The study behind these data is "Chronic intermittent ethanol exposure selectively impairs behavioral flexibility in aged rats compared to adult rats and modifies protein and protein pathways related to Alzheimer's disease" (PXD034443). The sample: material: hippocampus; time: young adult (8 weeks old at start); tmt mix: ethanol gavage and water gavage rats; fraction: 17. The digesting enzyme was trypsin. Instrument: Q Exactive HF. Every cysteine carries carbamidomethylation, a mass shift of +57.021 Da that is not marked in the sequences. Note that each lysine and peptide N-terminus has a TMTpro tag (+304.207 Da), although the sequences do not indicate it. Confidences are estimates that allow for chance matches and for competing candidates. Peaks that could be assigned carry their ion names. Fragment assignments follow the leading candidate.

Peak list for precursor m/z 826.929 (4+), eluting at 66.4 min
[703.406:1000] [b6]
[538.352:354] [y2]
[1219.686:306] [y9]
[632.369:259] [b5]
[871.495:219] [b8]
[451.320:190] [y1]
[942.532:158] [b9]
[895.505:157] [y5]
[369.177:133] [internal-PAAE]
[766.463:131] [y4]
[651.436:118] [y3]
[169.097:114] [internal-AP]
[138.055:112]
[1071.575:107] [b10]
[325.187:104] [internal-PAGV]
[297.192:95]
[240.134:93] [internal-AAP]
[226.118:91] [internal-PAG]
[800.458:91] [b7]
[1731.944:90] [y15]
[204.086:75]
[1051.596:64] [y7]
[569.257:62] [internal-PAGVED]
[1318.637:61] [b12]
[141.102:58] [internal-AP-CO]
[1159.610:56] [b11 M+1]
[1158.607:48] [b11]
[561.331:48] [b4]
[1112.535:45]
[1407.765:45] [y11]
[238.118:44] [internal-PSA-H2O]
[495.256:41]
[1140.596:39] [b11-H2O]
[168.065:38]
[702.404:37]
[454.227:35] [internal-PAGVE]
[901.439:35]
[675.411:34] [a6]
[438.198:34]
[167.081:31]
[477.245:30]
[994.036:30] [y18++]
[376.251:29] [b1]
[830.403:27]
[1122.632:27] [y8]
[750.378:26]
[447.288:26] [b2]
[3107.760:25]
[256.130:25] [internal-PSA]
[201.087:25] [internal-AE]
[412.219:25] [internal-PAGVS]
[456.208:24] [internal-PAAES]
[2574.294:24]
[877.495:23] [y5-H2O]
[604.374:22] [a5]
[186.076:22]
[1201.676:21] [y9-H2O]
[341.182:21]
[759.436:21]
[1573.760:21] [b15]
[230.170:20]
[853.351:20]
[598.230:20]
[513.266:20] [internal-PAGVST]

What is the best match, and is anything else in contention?
AAGGAAPAAESCPSAPAGVSTPAGVEDLSK (confidence 99%)

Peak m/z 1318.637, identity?
The peak at m/z 1318.637 belongs to b12, i.e. the first 12 residues (AAGGAAPAAESC), charge 1+.

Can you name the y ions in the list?
y1, y2, y3, y4, y5, y7, y8, y9, y11, y15 and y18.